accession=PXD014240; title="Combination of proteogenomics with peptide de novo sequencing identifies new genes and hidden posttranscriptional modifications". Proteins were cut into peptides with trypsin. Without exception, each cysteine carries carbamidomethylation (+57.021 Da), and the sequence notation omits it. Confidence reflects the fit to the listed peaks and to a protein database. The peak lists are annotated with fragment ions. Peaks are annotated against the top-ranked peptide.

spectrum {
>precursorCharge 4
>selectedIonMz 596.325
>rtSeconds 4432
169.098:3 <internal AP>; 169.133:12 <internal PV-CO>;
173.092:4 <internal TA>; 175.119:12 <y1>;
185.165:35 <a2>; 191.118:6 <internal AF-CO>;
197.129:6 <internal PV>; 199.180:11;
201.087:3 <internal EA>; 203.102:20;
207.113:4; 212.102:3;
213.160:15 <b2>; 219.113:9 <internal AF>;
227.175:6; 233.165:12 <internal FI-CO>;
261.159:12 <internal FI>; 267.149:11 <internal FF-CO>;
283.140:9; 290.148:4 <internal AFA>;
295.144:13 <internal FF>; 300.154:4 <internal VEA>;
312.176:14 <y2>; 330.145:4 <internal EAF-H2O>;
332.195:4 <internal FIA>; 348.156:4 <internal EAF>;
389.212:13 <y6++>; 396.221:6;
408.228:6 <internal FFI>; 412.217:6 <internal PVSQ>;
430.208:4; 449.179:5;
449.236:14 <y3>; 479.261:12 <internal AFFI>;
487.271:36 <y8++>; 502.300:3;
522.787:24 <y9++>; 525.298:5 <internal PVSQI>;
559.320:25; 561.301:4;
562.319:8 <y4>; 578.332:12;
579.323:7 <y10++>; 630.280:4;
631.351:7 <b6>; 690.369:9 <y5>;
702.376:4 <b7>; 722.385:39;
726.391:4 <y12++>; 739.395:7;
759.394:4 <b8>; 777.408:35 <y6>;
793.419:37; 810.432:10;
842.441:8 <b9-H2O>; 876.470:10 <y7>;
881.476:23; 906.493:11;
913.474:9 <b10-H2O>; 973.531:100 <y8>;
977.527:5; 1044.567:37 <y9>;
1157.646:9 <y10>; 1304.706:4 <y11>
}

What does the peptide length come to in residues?
Length: 22 residues.

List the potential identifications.
IVEAFAAGTAFFIAPVSQIHHR (prob. 99%)

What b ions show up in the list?
b2, b6, b7 and b8.

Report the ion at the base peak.
m/z 973.531, ion y8, the last 8 residues (PVSQIHHR), charge 1+.

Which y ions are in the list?
y1, y2, y3, y4, y5, y6, y7, y8, y9, y10, y11 and y12.